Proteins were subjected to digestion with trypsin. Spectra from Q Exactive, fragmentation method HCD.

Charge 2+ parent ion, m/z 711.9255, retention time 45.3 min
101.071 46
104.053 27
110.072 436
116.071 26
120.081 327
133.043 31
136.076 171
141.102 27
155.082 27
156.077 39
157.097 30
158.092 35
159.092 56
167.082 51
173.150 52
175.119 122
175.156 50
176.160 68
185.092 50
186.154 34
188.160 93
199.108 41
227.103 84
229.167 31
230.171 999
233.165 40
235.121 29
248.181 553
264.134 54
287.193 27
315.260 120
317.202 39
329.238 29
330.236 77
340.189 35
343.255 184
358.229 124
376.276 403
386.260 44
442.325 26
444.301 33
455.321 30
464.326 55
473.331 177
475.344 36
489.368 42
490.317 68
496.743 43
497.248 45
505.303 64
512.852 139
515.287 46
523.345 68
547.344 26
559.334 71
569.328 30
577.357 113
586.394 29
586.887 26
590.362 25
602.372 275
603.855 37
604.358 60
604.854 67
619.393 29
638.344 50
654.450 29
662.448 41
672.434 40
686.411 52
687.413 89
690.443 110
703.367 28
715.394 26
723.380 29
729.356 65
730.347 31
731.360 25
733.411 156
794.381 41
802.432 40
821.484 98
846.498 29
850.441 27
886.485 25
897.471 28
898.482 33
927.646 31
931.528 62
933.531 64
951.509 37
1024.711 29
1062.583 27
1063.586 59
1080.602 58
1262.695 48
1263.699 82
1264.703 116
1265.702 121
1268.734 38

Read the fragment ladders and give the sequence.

Neutral mass 1421.836 Da (precursor m/z 711.9255, 2+).

Stepping through the y ions from the C-terminus, beginning from water plus a proton (19.018):
y1 376.276: +357.258 = K(+229.16)
y3 602.372: +226.096 = possibly E + P (order not shown)
y4 733.411: +131.039 = M
y5 846.498: +113.087 = L/I
y6 933.531: +87.033 = S
y7 1080.602: +147.071 = F
Last y -> MH+ (whole peptide): 342.24 = L/I with the terminal +229.16

Starting from a proton (1.007), the b series reads from the N-terminus:
b1 343.255: +342.248 = L/I with the terminal +229.16
b3 577.357: +234.102 = possibly A + Y, or F + S, or H + P (order not shown)
b4 690.443: +113.086 = L/I
b5 821.484: +131.041 = M
What remains between the final b ion and the whole peptide (MH+, less water)? 583.35 = a stretch of undetermined residues

Reading, N- to C-terminus: (tmt)-LFSLM<226.096>K(tmt) (unresolved stretches are given as masses). I and L are not distinguished.

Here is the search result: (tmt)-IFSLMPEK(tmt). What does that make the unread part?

- PE: calculated 226.095, observed 226.096
Peptide mass: 1421.836 Da (calculated).

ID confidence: 98%
Fragment matches: 104.053 [imm M], 120.081 [imm F], 230.171 [intact tag], 315.260 [a1], 343.255 [b1], 376.276 [y1], 577.357 [b3], 602.372 [y3], 662.448 [a4], 672.434 [b4-H2O], 690.443 [b4], 715.394 [y4-H2O], 733.411 [y4], 821.484 [b5], 846.498 [y5], 933.531 [y6], 1062.583 [y7-H2O], 1080.602 [y7]